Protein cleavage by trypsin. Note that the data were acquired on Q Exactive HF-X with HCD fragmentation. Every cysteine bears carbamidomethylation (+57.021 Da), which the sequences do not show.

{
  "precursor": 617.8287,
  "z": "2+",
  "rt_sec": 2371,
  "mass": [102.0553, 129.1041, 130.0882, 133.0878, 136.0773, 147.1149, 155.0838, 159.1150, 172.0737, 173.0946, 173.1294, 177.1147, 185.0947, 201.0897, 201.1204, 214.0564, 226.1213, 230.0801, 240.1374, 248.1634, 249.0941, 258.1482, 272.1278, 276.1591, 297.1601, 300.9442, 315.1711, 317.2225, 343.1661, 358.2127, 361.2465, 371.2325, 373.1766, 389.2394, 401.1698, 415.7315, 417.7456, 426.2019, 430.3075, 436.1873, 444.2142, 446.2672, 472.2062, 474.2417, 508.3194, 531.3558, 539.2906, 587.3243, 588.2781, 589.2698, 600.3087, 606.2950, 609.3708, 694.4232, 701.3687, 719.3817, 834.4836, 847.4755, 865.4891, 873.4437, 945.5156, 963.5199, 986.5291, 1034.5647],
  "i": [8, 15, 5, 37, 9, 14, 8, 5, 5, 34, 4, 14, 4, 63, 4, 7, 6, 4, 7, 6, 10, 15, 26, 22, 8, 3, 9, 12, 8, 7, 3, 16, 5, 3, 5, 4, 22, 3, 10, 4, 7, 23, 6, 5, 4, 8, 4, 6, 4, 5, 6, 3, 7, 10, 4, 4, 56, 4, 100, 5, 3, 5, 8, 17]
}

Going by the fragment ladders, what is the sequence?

With m/z 617.8287 and charge 2+, the precursor has a neutral mass of 1233.643 Da.

y ions read from the C-terminal end; the starting point is water plus a proton (19.018):
y1 147.1149: +128.0971 = K
y2 248.1634: +101.0485 = T
y3 361.2465: +113.0831 = L/I
y4 508.3194: +147.0729 = F
y5 609.3708: +101.0514 = T
y7 834.4836: +225.1128 = a gap that fits P + Q (order open)
y8 963.5199: +129.0363 = E
y9 1034.5647: +71.0448 = A
Delta (MH+ - last y): 200.09 = a gap that fits A + E (order open)

Stepping through the b ions from the N-terminus, beginning from a proton (1.007):
b2 201.0897: +200.0824 = a gap that fits A + E (order open)
b3 272.1278: +71.0381 = A
b4 401.1698: +129.0420 = E

Together the steps give {200.0824}AE{225.1128}TFLTK, with each open stretch written as its mass. L is written for L/I.

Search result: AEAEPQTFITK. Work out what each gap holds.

- AE: calculated 200.080, observed 200.0824
- PQ: calculated 225.111, observed 225.1128
The peptide's calculated mass is 1233.624 Da.

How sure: 0.99
Fragment assignments:
201.0897: b2
834.4836: y7
173.0946: a2
272.1278: b3
417.7456: y7^2
1034.5647: y9
129.1041: y1-H2O
147.1149: y1
102.0553: imm. E
609.3708: y5
248.1634: y2
587.3243: internal PQTFI
130.0882: y1-NH3
963.5199: y8
401.1698: b4
373.1766: a4
474.2417: internal PQTF
508.3194: y4
361.2465: y3
945.5156: y8-H2O
426.2019: internal AEPQ